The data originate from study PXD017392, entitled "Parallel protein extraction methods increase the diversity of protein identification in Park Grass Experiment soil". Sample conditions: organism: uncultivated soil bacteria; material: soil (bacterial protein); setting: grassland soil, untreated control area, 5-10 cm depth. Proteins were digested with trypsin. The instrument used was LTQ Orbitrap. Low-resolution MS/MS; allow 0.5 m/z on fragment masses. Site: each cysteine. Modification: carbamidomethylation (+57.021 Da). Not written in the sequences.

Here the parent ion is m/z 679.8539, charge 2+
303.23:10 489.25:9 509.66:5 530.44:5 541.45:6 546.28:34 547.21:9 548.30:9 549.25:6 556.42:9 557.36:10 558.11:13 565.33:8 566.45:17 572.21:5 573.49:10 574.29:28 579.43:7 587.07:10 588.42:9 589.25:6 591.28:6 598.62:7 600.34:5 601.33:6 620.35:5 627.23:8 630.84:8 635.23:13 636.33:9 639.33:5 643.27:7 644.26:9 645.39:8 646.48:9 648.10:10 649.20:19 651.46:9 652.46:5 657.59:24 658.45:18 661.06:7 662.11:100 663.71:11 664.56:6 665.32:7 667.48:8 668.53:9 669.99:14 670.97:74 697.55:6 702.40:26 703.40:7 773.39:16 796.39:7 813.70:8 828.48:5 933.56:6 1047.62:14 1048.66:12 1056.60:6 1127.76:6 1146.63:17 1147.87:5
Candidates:
1) IVVNCAGVGWAGR 0.99
Mods: only the fixed ones
Formula: C59H95N19O16S
Precursor mass error: +0.6 ppm
Explained intensity: 31%
Backbone bonds with an ion: 9 of 12
Measured neutral mass: 1357.693 Da
Order not fixed by the main ion series: I1-V2, G7-V8, G12-R13
Fragment annotation: 303.23: y3 | 489.25: y4 | 546.28: y5 | 547.21: y5 M+1 | 639.33: b6-H2O | 670.97: precursor-H2O++ | 702.40: y7 | 703.40: y7 M+1 | 773.39: y8 | 796.39: b8-NH3 | 933.56: y9 | 1047.62: y10 | 1056.60: b10 | 1127.76: b11 | 1146.63: y11